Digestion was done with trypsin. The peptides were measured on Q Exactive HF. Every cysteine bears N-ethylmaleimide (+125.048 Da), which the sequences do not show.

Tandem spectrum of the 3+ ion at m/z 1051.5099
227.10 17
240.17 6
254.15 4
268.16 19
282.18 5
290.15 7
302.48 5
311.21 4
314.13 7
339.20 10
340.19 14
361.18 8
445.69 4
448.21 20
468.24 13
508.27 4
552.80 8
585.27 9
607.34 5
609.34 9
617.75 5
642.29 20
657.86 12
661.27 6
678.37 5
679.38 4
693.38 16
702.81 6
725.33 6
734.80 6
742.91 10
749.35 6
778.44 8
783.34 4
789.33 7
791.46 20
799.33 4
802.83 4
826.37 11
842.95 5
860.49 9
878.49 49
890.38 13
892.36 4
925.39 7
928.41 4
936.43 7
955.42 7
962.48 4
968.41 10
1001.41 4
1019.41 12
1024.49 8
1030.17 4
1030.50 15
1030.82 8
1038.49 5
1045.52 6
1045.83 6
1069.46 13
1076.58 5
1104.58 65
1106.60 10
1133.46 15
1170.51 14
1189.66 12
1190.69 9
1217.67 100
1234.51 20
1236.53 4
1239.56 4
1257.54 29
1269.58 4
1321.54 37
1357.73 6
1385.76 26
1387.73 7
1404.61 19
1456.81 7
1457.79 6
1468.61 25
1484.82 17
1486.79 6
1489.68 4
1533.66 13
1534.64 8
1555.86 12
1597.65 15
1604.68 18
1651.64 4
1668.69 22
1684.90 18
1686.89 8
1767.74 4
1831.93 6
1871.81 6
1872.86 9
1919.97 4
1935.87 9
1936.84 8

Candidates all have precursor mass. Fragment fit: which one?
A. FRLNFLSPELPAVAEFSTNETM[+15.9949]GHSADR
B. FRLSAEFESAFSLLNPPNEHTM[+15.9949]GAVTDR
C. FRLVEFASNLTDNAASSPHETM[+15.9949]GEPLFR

Answer A: FRLNFLSPELPAVAEFSTNETM[+15.9949]GHSADR.

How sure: confident
Annotated peaks: 227.10 int PE, 268.16 int PAV, 282.18 int LPA, 290.15 y2+, 314.13 int SPE, 339.20 int PAVA, 340.19 int PEL, 361.18 y3+, 445.69 y8++, 448.21 y4+, 468.24 int PAVAE, 508.27 int PELPA, 552.80 b9++, 585.27 y5+, 607.34 int PELPAV, 609.34 b10++, 617.75 y11++, 642.29 y6+, 657.86 b11++, 661.27 y12++, 678.37 b5+, 693.38 b12++, 702.81 y13-CH4SO++, 725.33 y7-CH4SO+, 734.80 y13++, 742.91 b13++, 778.44 b14++, 789.33 y7+, 791.46 b6+, 799.33 y14++, 842.95 b15++, 860.49 b7-H2O+, 878.49 b7+, 890.38 y8+, 936.43 y18-CH4SO++, 955.42 y9-CH4SO+, 968.41 y18++, 1001.41 y9-H2O+, 1019.41 y9+, 1030.17 prec-CH4SO+++, 1030.50 prec-CH4SO+++ M+1, 1045.52 prec-H2O+++, 1045.83 prec-NH3+++, 1069.46 y10-CH4SO+, 1104.58 b9+, 1133.46 y10+, 1170.51 y11-CH4SO+, 1217.67 b10+, 1234.51 y11+, 1257.54 y12-CH4SO+, 1321.54 y12+, 1385.76 b12+, 1404.61 y13-CH4SO+, 1468.61 y13+, 1484.82 b13+, 1489.68 b27++, 1533.66 y14-CH4SO+, 1555.86 b14+, 1597.65 y14+, 1604.68 y15-CH4SO+, 1651.64 y15-NH3+, 1668.69 y15+, 1684.90 b15+, 1767.74 y16+, 1935.87 y18+